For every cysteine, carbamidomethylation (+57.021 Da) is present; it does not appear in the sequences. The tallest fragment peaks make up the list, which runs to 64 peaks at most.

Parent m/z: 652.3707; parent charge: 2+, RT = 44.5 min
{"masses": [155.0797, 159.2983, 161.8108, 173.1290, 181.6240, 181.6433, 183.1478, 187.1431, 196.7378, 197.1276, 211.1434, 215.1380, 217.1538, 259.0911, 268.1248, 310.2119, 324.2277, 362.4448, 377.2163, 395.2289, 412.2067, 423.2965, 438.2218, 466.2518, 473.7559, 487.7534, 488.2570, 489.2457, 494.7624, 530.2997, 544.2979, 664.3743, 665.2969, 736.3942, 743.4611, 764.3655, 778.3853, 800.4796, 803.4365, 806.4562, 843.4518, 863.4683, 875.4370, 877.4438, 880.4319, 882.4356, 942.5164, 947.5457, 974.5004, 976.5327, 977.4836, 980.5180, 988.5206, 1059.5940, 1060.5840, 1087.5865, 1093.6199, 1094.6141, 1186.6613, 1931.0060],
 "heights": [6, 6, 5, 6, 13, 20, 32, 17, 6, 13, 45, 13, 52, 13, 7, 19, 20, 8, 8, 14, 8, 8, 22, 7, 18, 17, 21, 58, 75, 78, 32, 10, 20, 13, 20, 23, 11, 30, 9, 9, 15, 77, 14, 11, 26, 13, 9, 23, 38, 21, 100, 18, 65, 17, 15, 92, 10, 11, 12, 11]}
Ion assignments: 217.1538 = y2 +VV, 980.5180 = y11, 211.1434 = b2 +LP, 324.2277 = b3 +L, 423.2965 = b4 +V, 803.4365 = b8, 466.2518 = b10^2 +GA, 988.5206 = b11 +G, 494.7624 = b11^2, 1087.5865 = b12 +V, 544.2979 = b12^2, 1186.6613 = b13 +V, 183.1478 = a2, 1059.5940 = a12, 310.2119 = PLV internal
Candidates, best first: {"LPLVGGHEGAGVVV": "99%"}
Chemical formula: C59H98N16O17
Theoretical neutral mass: 1302.7296 Da
Precursor error: -2.1 ppm
Intensity explained: 36%
Backbone bonds with an ion: 8 of 13
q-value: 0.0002
Measured neutral mass: 1302.727 Da
Cleavage: one end was not made by the enzyme
Order not shown by the fragments: L1-P2, G5-E8, G9-A10

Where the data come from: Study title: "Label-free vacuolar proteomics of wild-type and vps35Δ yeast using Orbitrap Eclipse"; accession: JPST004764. The sample comes from Saccharomyces cerevisiae. Digested with trypsin. The measurements used Orbitrap Eclipse as the mass spectrometer and HCD for fragmentation.